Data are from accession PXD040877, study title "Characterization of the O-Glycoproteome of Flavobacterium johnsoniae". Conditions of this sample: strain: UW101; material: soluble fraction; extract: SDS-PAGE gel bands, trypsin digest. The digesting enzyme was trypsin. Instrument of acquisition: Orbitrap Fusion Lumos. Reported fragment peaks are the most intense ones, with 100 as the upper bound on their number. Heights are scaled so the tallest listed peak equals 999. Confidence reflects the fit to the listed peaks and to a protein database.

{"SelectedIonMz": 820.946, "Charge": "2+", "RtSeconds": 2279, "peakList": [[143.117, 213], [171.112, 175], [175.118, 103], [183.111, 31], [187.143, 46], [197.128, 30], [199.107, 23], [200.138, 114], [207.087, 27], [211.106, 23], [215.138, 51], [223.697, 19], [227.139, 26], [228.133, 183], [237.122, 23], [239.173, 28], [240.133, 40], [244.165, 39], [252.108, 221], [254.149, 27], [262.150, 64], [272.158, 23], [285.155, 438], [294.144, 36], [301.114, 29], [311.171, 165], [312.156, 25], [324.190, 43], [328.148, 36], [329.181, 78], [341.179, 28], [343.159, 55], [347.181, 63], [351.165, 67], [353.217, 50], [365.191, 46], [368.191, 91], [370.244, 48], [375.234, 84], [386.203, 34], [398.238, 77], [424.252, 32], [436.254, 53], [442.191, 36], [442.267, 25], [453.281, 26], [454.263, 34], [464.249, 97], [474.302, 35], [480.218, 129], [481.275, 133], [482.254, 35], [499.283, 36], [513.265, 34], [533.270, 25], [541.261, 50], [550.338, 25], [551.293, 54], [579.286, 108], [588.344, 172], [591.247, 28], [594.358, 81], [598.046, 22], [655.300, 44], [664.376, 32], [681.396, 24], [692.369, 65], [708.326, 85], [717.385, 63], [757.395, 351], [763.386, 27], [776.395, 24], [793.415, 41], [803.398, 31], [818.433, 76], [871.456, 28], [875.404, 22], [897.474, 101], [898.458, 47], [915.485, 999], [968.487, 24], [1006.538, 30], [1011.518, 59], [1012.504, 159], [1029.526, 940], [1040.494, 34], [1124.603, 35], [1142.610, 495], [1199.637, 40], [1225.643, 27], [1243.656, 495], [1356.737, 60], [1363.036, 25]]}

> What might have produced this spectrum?
GINLTINPTENVLSR
Posterior probability: 99%
Runners-up: nothing close

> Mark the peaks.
{"143.117": "a2", "171.112": "b2", "175.118": "y1", "187.143": "internal-LT-CO", "197.128": "internal-LT-H2O", "199.107": "internal-PT", "200.138": "internal-IN-CO", "215.138": "internal-LT", "228.133": "internal-IN", "262.150": "y2", "285.155": "b3", "311.171": "internal-NLT-H2O", "328.148": "internal-PTE", "329.181": "internal-NLT", "343.159": "internal-ENV", "370.244": "a4", "375.234": "y3", "398.238": "b4", "442.191": "internal-NPTE", "442.267": "internal-INLT", "474.302": "y4", "481.275": "b5-H2O", "482.254": "b5-NH3", "499.283": "b5", "541.261": "internal-PTENV", "588.344": "y5", "594.358": "b6-H2O", "717.385": "y6", "818.433": "y7", "897.474": "y8-H2O", "898.458": "y8-NH3", "915.485": "y8", "1011.518": "y9-H2O", "1012.504": "y9-NH3", "1029.526": "y9", "1124.603": "y10-H2O", "1142.610": "y10", "1225.643": "y11-H2O", "1243.656": "y11", "1356.737": "y12"}

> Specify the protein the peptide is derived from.
Glyoxylate/hydroxypyruvate reductase B (Fjoh_1909, A5FIN4), residues 21 to 35.

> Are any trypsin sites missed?
The peptide contains none.

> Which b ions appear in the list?
b2, b3, b4 and b5.